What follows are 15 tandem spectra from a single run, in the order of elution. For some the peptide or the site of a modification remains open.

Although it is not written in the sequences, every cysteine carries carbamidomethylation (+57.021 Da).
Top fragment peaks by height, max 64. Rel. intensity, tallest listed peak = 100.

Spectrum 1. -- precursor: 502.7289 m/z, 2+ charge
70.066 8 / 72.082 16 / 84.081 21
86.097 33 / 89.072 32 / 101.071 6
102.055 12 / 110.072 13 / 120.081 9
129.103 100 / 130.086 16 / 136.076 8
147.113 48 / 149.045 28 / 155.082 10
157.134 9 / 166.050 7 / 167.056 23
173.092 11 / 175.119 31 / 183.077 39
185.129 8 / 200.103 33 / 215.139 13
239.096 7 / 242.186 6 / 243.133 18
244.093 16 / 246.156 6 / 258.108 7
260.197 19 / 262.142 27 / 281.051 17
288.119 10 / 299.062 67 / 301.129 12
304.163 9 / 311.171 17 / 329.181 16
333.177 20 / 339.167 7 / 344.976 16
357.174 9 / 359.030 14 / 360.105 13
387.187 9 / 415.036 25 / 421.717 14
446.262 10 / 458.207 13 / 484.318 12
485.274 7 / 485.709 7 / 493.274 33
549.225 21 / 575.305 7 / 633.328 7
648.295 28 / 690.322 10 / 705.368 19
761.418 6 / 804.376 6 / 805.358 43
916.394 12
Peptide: AQDDELADK, high, 99%
PTMs: none | Formula: C40H65N11O19 | Precursor error: -2.6 ppm | Species: Ectocarpus siliculosus
Peak identities:
147.113  y(1)
262.142  y(2)
333.177  y(3)
446.262  y(4)
575.305  y(5)
805.358  y(7)
200.103  b(2)
129.103  y(1)-H2O
130.086  y(1)-NH3
916.394  y(8)-NH3
458.207  y(8)-H2O++
183.077  b(2)-NH3
360.105  int. DDE
84.081  imm K-NH3
86.097  imm L/I
101.071  imm Q
102.055  imm E

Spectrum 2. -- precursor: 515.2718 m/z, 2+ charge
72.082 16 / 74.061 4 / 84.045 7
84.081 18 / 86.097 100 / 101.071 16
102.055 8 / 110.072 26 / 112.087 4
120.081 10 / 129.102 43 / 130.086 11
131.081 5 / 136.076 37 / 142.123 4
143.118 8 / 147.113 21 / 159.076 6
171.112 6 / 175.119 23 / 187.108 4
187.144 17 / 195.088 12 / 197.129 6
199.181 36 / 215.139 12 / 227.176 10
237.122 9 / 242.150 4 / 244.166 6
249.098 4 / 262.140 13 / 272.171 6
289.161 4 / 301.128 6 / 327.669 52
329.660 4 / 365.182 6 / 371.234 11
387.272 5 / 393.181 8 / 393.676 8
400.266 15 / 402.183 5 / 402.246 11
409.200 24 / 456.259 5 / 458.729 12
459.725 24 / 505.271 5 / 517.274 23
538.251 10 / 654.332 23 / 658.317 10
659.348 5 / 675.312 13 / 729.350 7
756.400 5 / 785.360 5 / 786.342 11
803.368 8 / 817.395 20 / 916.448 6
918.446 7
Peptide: ILQHFEDK, high, 99%
PTMs: none | Formula: C47H72N12O14 | Precursor error: -0.0 ppm
Peak identities:
147.113  y(1)
262.140  y(2)
538.251  y(4)
675.312  y(5)
803.368  y(6)
916.448  y(7)
458.729  y(7)++
227.176  b(2)
129.102  y(1)-H2O
130.086  y(1)-NH3
785.360  y(6)-H2O
786.342  y(6)-NH3
393.181  y(6)-H2O++
393.676  y(6)-NH3++
199.181  a(2)
84.045  imm E-H2O
84.081  imm K-NH3
86.097  imm L/I
101.071  imm Q
102.055  imm E
110.072  imm H
120.081  imm F

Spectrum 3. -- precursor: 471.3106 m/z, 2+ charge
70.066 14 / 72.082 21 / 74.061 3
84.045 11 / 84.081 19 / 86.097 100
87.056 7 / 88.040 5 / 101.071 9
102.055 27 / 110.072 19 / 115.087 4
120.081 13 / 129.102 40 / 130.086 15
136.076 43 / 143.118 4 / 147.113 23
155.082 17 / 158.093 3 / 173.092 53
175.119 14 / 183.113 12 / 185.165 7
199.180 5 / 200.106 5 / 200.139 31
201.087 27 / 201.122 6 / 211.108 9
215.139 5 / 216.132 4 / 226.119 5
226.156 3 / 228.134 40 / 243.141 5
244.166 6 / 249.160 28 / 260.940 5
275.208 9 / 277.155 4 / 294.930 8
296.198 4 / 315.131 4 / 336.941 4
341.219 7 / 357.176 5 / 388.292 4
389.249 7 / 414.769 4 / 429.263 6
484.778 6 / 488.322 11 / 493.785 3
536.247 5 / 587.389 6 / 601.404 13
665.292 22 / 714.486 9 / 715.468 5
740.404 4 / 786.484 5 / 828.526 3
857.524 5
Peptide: LNLLVNKK, high, 99%
PTMs: none | Formula: C43H80N12O11 | Precursor error: -0.3 ppm | Species: Ectocarpus siliculosus
Peak identities:
147.113  y(1)
275.208  y(2)
389.249  y(3)
488.322  y(4)
601.404  y(5)
714.486  y(6)
828.526  y(7)
414.769  y(7)++
228.134  b(2)
341.219  b(3)
129.102  y(1)-H2O
130.086  y(1)-NH3
211.108  b(2)-NH3
200.139  a(2)
72.082  imm V
84.081  imm K-NH3
86.097  imm L/I
87.056  imm N

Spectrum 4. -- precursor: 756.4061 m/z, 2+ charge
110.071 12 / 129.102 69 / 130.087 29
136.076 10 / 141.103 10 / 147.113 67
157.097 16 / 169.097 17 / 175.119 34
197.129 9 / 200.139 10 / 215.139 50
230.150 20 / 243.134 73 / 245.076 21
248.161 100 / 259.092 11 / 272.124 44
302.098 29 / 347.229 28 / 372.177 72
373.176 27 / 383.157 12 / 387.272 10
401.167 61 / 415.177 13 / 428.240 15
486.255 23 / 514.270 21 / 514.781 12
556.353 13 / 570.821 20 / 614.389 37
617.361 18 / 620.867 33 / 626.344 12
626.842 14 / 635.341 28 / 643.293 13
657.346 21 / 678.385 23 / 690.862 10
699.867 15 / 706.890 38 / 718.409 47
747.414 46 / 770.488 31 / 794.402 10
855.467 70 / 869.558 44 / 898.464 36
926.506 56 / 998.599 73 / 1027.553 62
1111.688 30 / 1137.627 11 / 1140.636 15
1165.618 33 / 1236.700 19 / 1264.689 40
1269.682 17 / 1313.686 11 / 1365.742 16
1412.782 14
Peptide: LEELTAHTTELVR, high, 99%
PTMs: none | Formula: C65H110N18O23 | Precursor error: -1.0 ppm | Species: Ectocarpus siliculosus
Peak identities:
175.119  y(1)
387.272  y(3)
617.361  y(5)
718.409  y(6)
855.467  y(7)
428.240  y(7)++
926.506  y(8)
1027.553  y(9)
1140.636  y(10)
570.821  y(10)++
1269.682  y(11)
635.341  y(11)++
699.867  y(12)++
243.134  b(2)
372.177  b(3)
657.346  b(6)
794.402  b(7)
626.344  y(11)-H2O++
690.862  y(12)-H2O++
215.139  a(2)
110.071  imm H
626.842  y(11)-H2O++ isotope

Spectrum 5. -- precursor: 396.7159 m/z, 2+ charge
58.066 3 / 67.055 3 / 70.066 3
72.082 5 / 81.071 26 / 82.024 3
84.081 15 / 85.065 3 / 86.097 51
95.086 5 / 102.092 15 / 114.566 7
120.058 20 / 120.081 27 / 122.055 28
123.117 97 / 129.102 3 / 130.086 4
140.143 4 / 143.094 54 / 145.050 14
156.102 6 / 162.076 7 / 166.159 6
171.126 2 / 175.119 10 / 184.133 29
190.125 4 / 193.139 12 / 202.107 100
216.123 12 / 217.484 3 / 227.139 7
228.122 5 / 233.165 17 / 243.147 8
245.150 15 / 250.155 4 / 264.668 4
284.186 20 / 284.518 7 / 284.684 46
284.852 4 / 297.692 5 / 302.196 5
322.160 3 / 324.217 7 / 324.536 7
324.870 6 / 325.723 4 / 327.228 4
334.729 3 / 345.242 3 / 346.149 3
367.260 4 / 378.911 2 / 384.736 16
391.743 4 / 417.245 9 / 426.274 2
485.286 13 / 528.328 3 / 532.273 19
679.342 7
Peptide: FIVGDNK, medium, 75%
Peak identities:
417.245  b(4)
532.273  b(5)
129.102  y(1)-H2O
130.086  y(1)-NH3
243.147  b(2)-H2O
233.165  a(2)
72.082  imm V
84.081  imm K-NH3
86.097  imm L/I
120.081  imm F

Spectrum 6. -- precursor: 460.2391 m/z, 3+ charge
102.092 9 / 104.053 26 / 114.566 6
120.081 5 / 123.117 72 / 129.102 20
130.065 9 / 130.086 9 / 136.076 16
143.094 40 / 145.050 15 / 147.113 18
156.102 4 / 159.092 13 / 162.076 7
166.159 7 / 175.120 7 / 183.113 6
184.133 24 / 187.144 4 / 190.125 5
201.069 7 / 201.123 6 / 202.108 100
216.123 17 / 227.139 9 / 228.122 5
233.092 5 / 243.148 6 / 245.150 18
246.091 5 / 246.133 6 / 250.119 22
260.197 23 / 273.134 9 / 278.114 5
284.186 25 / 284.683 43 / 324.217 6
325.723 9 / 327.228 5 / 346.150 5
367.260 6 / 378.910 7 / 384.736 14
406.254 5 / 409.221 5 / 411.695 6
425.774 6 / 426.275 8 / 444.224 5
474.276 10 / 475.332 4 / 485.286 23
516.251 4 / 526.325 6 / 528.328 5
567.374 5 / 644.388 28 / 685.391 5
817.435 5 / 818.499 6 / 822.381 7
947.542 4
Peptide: MNWETTLKDLK, fairly high, 90%
PTMs: none | Formula: C61H99N15O19S | Precursor error: -0.6 ppm | Species: Ectocarpus siliculosus
Peak identities:
147.113  y(1)
260.197  y(2)
818.499  y(7)
947.542  y(8)
474.276  y(8)++
246.091  b(2)
129.102  y(1)-H2O
130.086  y(1)-NH3
104.053  imm M
159.092  imm W

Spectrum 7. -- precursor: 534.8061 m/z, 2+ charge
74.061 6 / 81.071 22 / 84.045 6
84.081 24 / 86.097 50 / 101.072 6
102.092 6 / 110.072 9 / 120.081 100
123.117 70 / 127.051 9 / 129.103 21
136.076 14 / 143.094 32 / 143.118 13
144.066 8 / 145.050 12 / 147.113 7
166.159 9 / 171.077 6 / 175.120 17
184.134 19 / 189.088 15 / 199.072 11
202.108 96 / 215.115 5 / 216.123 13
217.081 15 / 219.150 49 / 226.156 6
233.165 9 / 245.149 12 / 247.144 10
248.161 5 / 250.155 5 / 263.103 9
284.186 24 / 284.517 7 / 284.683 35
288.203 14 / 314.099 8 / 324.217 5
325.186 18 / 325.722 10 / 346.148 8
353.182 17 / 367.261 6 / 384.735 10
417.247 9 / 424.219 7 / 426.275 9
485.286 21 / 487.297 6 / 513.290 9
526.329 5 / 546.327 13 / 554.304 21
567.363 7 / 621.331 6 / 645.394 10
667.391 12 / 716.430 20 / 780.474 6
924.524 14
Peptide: [-17.0265]-QAAVAVANLTK, fairly high, 90%
PTMs: cyclisation to pyroglutamate on the N-terminus | Formula: C47H81N13O15 | Precursor error: +0.1 ppm | Species: Ectocarpus siliculosus
Peak identities:
147.113  y(1)
248.161  y(2)
546.327  y(5)
645.394  y(6)
716.430  y(7)
353.182  b(4)
424.219  b(5)
129.103  y(1)-H2O
84.045  a(1)
325.186  a(4)
74.061  imm T
84.081  imm K-NH3
86.097  imm L/I
101.072  imm Q

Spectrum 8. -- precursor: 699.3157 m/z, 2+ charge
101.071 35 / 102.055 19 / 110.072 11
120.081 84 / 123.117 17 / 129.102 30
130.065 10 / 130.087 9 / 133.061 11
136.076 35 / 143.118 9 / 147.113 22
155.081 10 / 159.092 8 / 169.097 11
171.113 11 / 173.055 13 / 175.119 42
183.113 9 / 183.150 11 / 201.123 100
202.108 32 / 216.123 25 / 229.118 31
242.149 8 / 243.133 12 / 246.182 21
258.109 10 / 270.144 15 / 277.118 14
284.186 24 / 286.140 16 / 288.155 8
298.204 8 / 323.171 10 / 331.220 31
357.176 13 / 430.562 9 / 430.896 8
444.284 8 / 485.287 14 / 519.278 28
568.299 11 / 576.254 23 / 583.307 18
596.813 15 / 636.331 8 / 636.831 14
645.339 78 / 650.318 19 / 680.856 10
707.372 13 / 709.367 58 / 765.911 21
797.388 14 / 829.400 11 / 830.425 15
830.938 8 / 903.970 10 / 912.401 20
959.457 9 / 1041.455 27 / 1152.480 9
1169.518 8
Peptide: DLQEDFMGTDVK, high, 99%
PTMs: none | Formula: C59H92N14O23S | Precursor error: -0.9 ppm | Species: Ectocarpus siliculosus
Peak identities:
147.113  y(1)
246.182  y(2)
519.278  y(5)
650.318  y(6)
797.388  y(7)
1041.455  y(9)
1169.518  y(10)
229.118  b(2)
357.176  b(3)
129.102  y(1)-H2O
130.087  y(1)-NH3
1152.480  y(10)-NH3
576.254  y(10)-H2O++
201.123  a(2)
101.071  imm Q
102.055  imm E
120.081  imm F

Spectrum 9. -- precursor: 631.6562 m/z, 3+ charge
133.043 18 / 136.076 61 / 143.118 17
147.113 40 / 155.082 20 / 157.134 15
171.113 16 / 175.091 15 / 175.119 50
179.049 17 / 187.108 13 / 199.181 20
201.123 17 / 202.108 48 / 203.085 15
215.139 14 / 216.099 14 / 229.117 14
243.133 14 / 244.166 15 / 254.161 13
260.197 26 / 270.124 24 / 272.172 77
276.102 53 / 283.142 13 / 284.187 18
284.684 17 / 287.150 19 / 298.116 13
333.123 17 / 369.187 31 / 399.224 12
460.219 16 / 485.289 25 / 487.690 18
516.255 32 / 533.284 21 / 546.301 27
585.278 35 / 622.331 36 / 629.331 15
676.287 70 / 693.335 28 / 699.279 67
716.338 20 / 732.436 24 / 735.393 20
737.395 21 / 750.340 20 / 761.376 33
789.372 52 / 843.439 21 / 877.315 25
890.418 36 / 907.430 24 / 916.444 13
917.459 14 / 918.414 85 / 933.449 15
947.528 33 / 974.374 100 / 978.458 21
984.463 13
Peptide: AMIQTGISAIDVM[+15.9949]NSVAR, fairly high, 90%
PTMs: oxidation on M13 | Formula: C78H137N23O27S2 | Precursor error: -1.5 ppm | Species: Ectocarpus siliculosus
Peak identities:
175.119  y(1)
546.301  y(5)
693.335  y(6)
907.430  y(8)
203.085  b(2)
843.439  y(8)-CH4SO
175.091  a(2)

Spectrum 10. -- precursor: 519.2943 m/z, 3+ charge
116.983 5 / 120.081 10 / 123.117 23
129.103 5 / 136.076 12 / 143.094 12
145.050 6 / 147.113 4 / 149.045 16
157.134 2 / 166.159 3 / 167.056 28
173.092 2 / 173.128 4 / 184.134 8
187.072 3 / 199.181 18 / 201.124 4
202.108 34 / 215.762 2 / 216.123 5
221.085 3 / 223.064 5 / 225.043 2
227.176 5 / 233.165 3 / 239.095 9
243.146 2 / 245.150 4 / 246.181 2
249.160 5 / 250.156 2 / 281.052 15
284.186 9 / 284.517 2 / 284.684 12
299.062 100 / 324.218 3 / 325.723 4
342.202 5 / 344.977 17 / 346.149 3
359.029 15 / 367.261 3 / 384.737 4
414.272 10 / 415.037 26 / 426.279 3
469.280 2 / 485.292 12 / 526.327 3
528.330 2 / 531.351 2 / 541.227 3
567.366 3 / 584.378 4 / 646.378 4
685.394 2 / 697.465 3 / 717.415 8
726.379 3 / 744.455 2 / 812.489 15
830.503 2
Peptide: QALGVAGELADTAIVK, fairly high, 90%
PTMs: none | Formula: C68H118N18O23 | Precursor error: -0.4 ppm | Species: Ectocarpus siliculosus
Peak identities:
147.113  y(1)
246.181  y(2)
531.351  y(5)
646.378  y(6)
717.415  y(7)
830.503  y(8)
469.280  b(5)
726.379  b(8)
129.103  y(1)-H2O
812.489  y(8)-H2O

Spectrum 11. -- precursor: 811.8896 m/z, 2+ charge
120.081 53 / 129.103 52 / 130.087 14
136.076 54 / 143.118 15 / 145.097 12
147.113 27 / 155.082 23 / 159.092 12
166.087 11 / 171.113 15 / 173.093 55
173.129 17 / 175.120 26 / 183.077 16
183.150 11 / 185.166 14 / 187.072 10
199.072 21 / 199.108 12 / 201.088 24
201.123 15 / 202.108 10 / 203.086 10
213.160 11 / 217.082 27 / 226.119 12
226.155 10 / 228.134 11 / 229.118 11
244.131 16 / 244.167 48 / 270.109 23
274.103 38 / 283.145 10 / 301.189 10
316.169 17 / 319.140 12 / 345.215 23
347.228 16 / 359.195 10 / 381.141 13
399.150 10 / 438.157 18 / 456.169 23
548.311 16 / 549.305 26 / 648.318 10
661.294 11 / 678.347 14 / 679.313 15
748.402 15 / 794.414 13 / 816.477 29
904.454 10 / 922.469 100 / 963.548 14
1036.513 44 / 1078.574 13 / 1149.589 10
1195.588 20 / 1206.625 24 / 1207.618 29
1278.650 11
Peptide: EASEGLNPFEGFTPK, high, 99%
PTMs: none | Formula: C73H107N17O25 | Precursor error: +1.4 ppm | Species: Ectocarpus siliculosus
Peak identities:
147.113  y(1)
244.167  y(2)
345.215  y(3)
549.305  y(5)
678.347  y(6)
922.469  y(8)
1036.513  y(9)
1149.589  y(10)
1206.625  y(11)
201.088  b(2)
129.103  y(1)-H2O
130.087  y(1)-NH3
226.155  y(2)-H2O
904.454  y(8)-H2O
183.077  b(2)-H2O
270.109  b(3)-H2O
399.150  b(4)-H2O
456.169  b(5)-H2O
173.093  a(2)
143.118  int. GL-CO
171.113  int. GL
187.072  int. EG
199.072  int. SE-H2O
199.108  int. TP
217.082  int. SE
228.134  int. LN
274.103  int. SEG
679.313  int. PFEGFT
120.081  imm F
1207.618  y(11) isotope

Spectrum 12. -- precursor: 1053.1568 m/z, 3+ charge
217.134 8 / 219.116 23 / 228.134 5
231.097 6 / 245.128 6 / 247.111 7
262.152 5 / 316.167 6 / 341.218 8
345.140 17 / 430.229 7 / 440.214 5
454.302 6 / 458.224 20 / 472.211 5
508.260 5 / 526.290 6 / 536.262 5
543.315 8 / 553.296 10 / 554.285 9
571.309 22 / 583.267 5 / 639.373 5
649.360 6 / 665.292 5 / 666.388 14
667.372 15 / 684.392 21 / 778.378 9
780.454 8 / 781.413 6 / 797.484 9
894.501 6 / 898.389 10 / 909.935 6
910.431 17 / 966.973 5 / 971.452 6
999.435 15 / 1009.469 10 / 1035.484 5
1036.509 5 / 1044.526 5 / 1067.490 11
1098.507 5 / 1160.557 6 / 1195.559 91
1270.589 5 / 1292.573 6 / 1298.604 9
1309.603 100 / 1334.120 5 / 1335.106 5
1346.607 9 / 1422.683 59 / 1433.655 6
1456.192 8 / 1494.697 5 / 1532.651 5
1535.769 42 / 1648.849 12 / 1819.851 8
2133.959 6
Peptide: M[+15.9949]VPFAGYELPVLYEGEGGGVM[+15.9949]NETLHCR, fairly high, 90%
PTMs: oxidation on M1 and oxidation on M21 | Formula: C138H209N35O44S3 | Precursor error: +4.1 ppm | Species: Ectocarpus siliculosus
Peak identities:
472.211  y(3)
1346.607  y(12)
1532.651  y(14)
2133.959  y(19)
1067.490  y(19)++
1298.604  y(23)++
1334.120  y(24)++
1456.192  y(26)++
247.111  b(2)
665.292  y(12)-NH3++
219.116  a(2)
316.167  a(3)
Another precursor seems to contribute: TENLLLVNPITGEEYSASR [z=2] - b(2) 231.097, y(2) 262.152, b(3) 345.140, b(4) 458.224, b(5) 571.309, b(6) 684.392, y(8) 898.389, y(14) 1535.769

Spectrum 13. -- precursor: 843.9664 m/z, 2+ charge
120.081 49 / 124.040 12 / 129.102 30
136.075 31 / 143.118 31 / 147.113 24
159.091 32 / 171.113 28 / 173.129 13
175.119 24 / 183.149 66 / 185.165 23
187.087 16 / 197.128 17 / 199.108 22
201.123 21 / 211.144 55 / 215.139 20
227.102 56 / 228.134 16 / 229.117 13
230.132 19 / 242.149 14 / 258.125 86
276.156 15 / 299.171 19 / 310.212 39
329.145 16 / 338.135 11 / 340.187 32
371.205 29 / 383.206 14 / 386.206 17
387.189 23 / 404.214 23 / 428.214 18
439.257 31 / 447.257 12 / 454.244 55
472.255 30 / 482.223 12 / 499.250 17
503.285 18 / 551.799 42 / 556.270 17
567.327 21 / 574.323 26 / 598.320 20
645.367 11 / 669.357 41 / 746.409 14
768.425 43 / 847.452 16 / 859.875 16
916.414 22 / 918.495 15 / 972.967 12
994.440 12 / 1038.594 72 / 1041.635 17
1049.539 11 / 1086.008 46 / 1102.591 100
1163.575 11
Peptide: AWLTLPGM[+15.9949]QLLSGGVK, fairly high, 90%
PTMs: oxidation on M8 | Formula: C77H127N19O21S | Precursor error: +0.5 ppm | Species: Ectocarpus siliculosus
Peak identities:
147.113  y(1)
447.257  y(5)
1102.591  y(11)
551.799  y(11)++
258.125  b(2)
371.205  b(3)
472.255  b(4)
129.102  y(1)-H2O
1038.594  y(11)-CH4SO
454.244  b(4)-H2O
567.327  b(5)-H2O
230.132  a(2)
159.091  imm W
Another precursor seems to contribute: AVQEAGLVPIVEPEILMDGDHNMATTAAVQEK [z=4] - b(2) 171.113, y(2) 276.156, b(3) 299.171, y(3) 404.214, b(4) 428.214, b(5) 499.250, y(4) 503.285, b(6) 556.270, y(5) 574.323, b(7) 669.357, y(7) 746.409, b(8) 768.425, y(8) 847.452, y(11) 1163.575

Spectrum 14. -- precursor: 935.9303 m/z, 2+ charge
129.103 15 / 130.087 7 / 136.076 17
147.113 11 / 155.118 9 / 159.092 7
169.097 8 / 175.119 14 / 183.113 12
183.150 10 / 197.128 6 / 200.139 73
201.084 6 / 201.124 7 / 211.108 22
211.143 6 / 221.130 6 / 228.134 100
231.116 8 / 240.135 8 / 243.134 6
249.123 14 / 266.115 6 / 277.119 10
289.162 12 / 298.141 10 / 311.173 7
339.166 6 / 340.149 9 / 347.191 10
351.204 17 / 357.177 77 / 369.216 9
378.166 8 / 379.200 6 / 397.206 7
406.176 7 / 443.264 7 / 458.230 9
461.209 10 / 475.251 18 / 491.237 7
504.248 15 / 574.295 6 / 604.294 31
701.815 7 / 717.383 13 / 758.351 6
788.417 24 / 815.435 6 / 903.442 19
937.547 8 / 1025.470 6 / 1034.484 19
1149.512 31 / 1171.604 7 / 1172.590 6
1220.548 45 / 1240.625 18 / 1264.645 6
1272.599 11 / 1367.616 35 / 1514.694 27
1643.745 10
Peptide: NLEFFADMDAIEQAEK, high, 99%
PTMs: none | Formula: C82H123N19O29S | Precursor error: +0.3 ppm | Species: Ectocarpus siliculosus
Peak identities:
147.113  y(1)
347.191  y(3)
475.251  y(4)
604.294  y(5)
717.383  y(6)
788.417  y(7)
903.442  y(8)
1034.484  y(9)
1149.512  y(10)
1220.548  y(11)
1367.616  y(12)
1514.694  y(13)
228.134  b(2)
357.177  b(3)
504.248  b(4)
129.103  y(1)-H2O
130.087  y(1)-NH3
458.230  y(4)-NH3
211.108  b(2)-NH3
339.166  b(3)-H2O
340.149  b(3)-NH3
200.139  a(2)
243.134  int. LE
249.123  int. EF-CO
277.119  int. EF

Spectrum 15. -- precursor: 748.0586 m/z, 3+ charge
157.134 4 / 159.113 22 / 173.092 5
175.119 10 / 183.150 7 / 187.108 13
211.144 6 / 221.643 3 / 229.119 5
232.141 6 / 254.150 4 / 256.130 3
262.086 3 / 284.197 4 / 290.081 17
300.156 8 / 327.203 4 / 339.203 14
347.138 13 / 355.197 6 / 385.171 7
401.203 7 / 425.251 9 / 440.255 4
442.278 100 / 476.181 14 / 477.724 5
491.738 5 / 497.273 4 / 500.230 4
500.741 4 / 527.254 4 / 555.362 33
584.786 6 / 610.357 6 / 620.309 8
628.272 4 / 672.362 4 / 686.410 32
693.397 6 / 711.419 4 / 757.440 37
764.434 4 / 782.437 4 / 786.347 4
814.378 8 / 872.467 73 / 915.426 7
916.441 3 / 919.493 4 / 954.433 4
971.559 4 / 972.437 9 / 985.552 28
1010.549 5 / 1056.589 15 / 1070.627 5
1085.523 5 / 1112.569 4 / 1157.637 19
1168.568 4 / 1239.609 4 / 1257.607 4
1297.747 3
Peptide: SVCEPLQTGITAIDAMIPIGR, high, 99%
PTMs: only the fixed ones | Formula: C96H164N26O31S2 | Precursor error: +1.9 ppm | Species: Ectocarpus siliculosus
Peak identities:
175.119  y(1)
232.141  y(2)
442.278  y(4)
221.643  y(4)++
555.362  y(5)
686.410  y(6)
757.440  y(7)
872.467  y(8)
985.552  y(9)
1056.589  y(10)
1157.637  y(11)
187.108  b(2)
347.138  b(3)
476.181  b(4)
814.378  b(7)
915.426  b(8)
1085.523  b(10)
1257.607  b(12)
425.251  y(4)-NH3
954.433  b(9)-H2O
1168.568  b(11)-H2O
1239.609  b(12)-H2O
159.113  a(2)
173.092  int. TA
183.150  int. PL-CO
211.144  int. PL
229.119  int. ID
262.086  int. CE-CO
290.081  int. CE
300.156  int. AID
339.203  int. PLQ
401.203  int. TAID
440.255  int. PLQT
497.273  int. PLQTG
610.357  int. PLQTGI
Another precursor seems to contribute: VVGAVVDEIINLVR [z=2] - b(4) 327.203, y(8) 971.559, y(9) 1070.627, y(12) 1297.747

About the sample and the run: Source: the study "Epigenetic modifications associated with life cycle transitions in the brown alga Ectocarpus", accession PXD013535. Organism(s): Ectocarpus siliculosus. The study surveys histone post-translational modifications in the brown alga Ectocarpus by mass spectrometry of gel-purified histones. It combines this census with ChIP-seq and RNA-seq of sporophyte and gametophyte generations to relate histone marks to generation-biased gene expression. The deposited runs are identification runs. Conditions of this sample: strain: Ec32; material: histones from isolated nuclei; extract: acid-extracted histones, SDS-PAGE gel band, protease digest. Digestion protease: trypsin. Instrument and fragmentation method: Q Exactive HF-X, HCD.